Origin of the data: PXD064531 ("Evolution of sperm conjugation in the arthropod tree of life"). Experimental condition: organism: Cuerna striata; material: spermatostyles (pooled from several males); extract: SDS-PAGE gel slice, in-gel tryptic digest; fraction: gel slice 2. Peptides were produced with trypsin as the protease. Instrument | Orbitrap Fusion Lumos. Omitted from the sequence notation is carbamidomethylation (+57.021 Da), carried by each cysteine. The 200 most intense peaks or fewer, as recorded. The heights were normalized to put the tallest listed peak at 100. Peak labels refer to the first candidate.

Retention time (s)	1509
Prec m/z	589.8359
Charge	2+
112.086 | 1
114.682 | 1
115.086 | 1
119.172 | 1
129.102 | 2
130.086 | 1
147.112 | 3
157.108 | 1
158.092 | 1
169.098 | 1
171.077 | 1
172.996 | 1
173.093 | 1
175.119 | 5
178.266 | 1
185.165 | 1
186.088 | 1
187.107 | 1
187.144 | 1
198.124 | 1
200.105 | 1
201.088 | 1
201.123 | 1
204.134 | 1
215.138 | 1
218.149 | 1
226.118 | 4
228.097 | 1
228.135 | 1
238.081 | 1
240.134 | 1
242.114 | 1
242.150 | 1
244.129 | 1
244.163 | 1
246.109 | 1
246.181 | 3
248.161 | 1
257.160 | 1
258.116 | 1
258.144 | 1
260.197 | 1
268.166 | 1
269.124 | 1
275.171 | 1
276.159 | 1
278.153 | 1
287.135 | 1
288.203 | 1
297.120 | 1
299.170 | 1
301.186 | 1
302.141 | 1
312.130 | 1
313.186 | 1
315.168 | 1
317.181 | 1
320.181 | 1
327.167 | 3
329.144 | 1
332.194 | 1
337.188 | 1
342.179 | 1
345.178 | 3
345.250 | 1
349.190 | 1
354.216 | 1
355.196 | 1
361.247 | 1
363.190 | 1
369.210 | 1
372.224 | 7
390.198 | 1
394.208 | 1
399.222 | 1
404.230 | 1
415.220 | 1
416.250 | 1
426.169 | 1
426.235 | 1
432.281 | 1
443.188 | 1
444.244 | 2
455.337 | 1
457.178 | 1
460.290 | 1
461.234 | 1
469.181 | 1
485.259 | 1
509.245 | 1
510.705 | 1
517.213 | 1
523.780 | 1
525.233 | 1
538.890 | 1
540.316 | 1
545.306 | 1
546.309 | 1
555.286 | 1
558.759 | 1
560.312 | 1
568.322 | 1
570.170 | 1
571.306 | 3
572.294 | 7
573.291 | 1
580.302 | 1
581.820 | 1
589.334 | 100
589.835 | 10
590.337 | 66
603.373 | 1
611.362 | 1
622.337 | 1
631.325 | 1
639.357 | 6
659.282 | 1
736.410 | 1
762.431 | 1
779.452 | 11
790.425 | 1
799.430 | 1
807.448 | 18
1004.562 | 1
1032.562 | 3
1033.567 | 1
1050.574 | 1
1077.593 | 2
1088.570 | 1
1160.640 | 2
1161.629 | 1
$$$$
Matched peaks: y1 at 147.112, y2 at 275.171, y3 at 372.224, y5 at 540.316, y6 at 611.362, b6 at 568.322, b7 at 639.357, b7(2+) at 320.181, b8 at 736.410, b9 at 807.448, b9(2+) at 404.230, b11 at 1032.562, y1-H2O at 129.102, y1-NH3 at 130.086, y2-H2O at 257.160, y2-NH3 at 258.144, y3-H2O at 354.216, y3-NH3 at 355.196, y4-NH3 at 426.235, y11-H2O at 1004.562, b7-NH3 at 622.337, b9-NH3 at 790.425, b10-NH3(2+) at 444.244, a9 at 779.452, prec(2+) at 589.835, int(ATA-H2O) at 226.118, int(AAP) at 240.134, int(ATA) at 244.129, int(ATAA) at 315.168, int(APAP) at 337.188, int(PAPQ) at 394.208, Imm-R-NH3 at 112.086, b11 isotope at 1033.567
Call: RPATAAAPAPQK
ID confidence: 0.99
Modified residues: none
Chemical formula: C51H87N17O15
Mass error: +0.4 ppm
Share of listed intensity explained: 26%
Backbone bonds with an ion: 6 of 11